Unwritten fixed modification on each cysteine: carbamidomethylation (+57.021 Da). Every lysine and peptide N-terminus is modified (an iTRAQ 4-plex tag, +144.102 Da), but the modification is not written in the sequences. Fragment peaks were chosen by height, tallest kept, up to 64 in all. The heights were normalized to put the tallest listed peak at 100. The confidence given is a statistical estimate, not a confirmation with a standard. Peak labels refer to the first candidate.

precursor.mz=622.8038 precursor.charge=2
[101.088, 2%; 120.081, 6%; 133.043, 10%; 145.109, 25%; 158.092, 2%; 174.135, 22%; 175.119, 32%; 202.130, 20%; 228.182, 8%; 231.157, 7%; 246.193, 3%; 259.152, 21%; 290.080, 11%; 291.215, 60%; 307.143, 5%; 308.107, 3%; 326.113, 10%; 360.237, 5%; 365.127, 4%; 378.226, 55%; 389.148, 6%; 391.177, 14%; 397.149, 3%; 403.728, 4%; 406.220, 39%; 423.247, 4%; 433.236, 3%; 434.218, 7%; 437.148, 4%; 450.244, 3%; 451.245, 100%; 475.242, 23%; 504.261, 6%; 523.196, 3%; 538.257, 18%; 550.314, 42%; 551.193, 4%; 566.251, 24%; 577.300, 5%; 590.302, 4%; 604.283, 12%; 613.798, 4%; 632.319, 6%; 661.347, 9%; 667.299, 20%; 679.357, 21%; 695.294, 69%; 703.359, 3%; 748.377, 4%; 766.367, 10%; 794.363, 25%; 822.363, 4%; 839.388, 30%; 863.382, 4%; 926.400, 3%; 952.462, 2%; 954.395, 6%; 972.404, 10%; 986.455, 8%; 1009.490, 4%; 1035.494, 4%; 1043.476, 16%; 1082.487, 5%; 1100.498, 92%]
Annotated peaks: 451.245 (y2); 695.294 (b5); 291.215 (y1); 378.226 (a3); 550.314 (y3); 406.220 (b3); 839.388 (y5); 794.363 (b6); 145.109 (cleaved tag); 566.251 (b4); 174.135 (a1); 259.152 (b2); 679.357 (y4); 202.130 (b1); 667.299 (a5); 538.257 (a4); 1043.476 (y7); 290.080 (CE internal); 133.043 (Imm-C(cam)); 766.367 (a6); 661.347 (y4-H2O); 986.455 (y6); 231.157 (a2); 434.218 (y2-NH3); 389.148 (CEV internal); 120.081 (Imm-F); 954.395 (b7); 613.798 (precursor-H2O++); 437.148 (FCE internal); 365.127 (GFC internal); 822.363 (y5-NH3); 926.400 (a7); 433.236 (y2-H2O); 308.107 (FC internal)
Rank 1: GGFCEVCK, 0.99
PTMs: only the fixed ones | Formula: C47[13C]6H85N13[15N]2O15S2 | Calculated monoisotopic mass: 1243.5933 Da | Mass error: -0.2 ppm | Cleavages seen: 7 of 7 | Protein: Prosaposin (Psap, Q61207) | Protein positions: 439-446 | Species: Mus musculus | Residues the ladder does not order: none

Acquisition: The biological material was derived from Mus musculus. Conditions of this sample: material: sperm; itraq mix: Cmtm4 knockout and wild type. The protease here was trypsin. Instrument: Q Exactive.